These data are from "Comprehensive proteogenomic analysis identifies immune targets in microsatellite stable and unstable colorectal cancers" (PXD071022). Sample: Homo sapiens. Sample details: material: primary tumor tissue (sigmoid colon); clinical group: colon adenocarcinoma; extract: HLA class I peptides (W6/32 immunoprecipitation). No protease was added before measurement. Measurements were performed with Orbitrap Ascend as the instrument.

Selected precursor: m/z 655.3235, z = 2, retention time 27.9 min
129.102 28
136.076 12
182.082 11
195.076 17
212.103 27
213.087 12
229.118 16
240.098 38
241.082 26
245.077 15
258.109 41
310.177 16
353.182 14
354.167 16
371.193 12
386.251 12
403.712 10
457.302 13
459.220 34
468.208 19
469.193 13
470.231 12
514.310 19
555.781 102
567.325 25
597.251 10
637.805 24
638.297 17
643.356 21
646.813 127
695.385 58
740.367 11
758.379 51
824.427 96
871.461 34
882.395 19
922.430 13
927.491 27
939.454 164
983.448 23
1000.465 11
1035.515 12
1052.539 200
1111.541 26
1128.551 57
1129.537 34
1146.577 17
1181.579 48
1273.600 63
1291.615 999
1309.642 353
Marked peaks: 182.082 is y1, 310.177 is y2, 567.325 is y4, 695.385 is y5, 824.427 is y6, 939.454 is y7, 470.231 is y7++, 1052.539 is y8, 1181.579 is y9, 258.109 is b2, 371.193 is b3, 1000.465 is b8, 403.712 is y6-H2O++, 922.430 is y7-NH3, 1035.515 is y8-NH3, 240.098 is b2-H2O, 241.082 is b2-NH3, 353.182 is b3-H2O, 354.167 is b3-NH3, 468.208 is b4-H2O, 469.193 is b4-NH3, 597.251 is b5-H2O, 882.395 is b7-NH3, 983.448 is b8-NH3, 1111.541 is b9-NH3, 555.781 is b9-H2O++, 646.813 is p-NH3++, 1309.642 is p, 229.118 is int. ID, 245.077 is int. DE, 386.251 is int. RTK, 514.310 is int. QRTK, 136.076 is Y immonium
Likeliest peptide: QEIDEQRTKY
Confidence: 99%
Modifications: none
Chemical formula: C55H88N16O21
Calculated monoisotopic mass: 1308.6310 Da
Precursor error: +1.1 ppm
Intensity explained: 52%
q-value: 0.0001
Source protein: Cerebellar degeneration-related protein 2 (CDR2, Q01850)
Position in protein: 438-447
Organism: Homo sapiens
Precursor neutral mass: 1308.632 Da